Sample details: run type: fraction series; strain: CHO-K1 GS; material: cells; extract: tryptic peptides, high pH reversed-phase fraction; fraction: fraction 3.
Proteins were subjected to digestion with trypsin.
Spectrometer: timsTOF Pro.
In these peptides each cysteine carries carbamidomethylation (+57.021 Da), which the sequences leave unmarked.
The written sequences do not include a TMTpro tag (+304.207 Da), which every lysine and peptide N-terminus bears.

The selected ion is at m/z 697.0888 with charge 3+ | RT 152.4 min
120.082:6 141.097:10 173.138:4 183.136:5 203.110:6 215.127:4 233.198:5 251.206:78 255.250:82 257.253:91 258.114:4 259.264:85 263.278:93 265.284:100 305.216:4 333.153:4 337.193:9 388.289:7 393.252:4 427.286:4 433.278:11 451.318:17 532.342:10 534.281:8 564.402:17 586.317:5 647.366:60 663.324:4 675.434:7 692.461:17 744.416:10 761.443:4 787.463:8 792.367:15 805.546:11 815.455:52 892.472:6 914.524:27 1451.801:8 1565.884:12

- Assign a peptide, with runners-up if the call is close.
  QVDPAVQELLQLK (prob. 0.99)

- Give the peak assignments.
  305.216 is cleaved tag, 451.318 is y1, 532.342 is b2, 564.402 is y2, 647.366 is b3, 675.434 is y3-NH3, 692.461 is y3, 744.416 is b4, 787.463 is a5, 805.546 is y4, 815.455 is b5, 914.524 is b6

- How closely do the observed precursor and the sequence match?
  Theoretical m/z = 697.0886, thus error = +0.3 ppm.

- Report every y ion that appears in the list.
  y1, y2, y3 and y4.